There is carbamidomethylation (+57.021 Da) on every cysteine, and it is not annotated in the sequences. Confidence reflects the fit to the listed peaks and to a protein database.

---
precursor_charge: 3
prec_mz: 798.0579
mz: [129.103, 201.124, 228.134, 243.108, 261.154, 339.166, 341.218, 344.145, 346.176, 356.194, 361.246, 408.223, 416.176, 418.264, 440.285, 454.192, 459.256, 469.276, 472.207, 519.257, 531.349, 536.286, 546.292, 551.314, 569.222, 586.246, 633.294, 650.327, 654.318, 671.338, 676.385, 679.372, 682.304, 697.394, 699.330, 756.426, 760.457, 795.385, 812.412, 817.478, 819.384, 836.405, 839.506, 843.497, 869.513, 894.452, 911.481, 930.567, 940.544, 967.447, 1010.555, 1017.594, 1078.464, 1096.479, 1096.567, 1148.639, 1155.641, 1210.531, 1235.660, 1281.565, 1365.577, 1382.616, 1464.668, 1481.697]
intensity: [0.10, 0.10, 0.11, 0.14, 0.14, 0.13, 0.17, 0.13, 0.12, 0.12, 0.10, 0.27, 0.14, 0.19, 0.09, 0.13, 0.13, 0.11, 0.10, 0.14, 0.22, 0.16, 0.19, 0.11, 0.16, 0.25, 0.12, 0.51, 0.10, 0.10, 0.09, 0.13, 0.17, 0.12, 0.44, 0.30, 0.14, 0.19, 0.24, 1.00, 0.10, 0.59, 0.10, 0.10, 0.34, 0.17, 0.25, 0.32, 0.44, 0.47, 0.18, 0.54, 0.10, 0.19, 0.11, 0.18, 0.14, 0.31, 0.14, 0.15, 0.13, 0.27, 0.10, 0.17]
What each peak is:
| m/z | ion |
|---|---|
| 261.15 | y2 |
| 408.22 | y3 |
| 536.29 | y4 |
| 650.33 | y5 |
| 836.41 | y6 |
| 967.45 | y7 |
| 1096.48 | y8 |
| 1210.53 | y9 |
| 1281.57 | y10 |
| 1382.62 | y11 |
| 1481.70 | y12 |
| 344.15 | b3 |
| 472.21 | b4 |
| 586.25 | b5 |
| 699.33 | b6 |
| 812.41 | b7 |
| 911.48 | b8 |
| 1010.56 | b9 |
| 129.10 | y1-H2O |
| 519.26 | y4-NH3 |
| 633.29 | y5-NH3 |
| 819.38 | y6-NH3 |
| 1078.46 | y8-H2O |
| 1365.58 | y11-NH3 |
| 1464.67 | y12-NH3 |
| 454.19 | b4-H2O |
| 569.22 | b5-NH3 |
| 682.30 | b6-NH3 |
| 795.39 | b7-NH3 |
| 894.45 | b8-NH3 |
| 671.34 | a6 |
| 201.12 | int. VT |
| 228.13 | int. NL |
| 243.11 | int. QN |
| 341.22 | int. NLL |
| 356.19 | int. IQN |
| 416.18 | int. TANE |
| 440.29 | int. NLLV |
| 469.28 | int. IQNL |
Ranking:
1. DDIQNLLVVTANEMWNQFNK (99%)
Mods: none
Molecular formula: C105H162N28O34S
Mass error: -0.4 ppm
Matched intensity: 58%
Bond coverage: 16 of 19
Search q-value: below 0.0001
Measured neutral mass: 2391.152 Da
Order not shown by the fragments: D1-I3, N19-K20

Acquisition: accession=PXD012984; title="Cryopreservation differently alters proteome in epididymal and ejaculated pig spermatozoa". Organism of origin: Sus scrofa domesticus. Sample details: material: spermatozoa. Proteolytic enzyme: trypsin. Mass spectrometer used: TripleTOF 5600.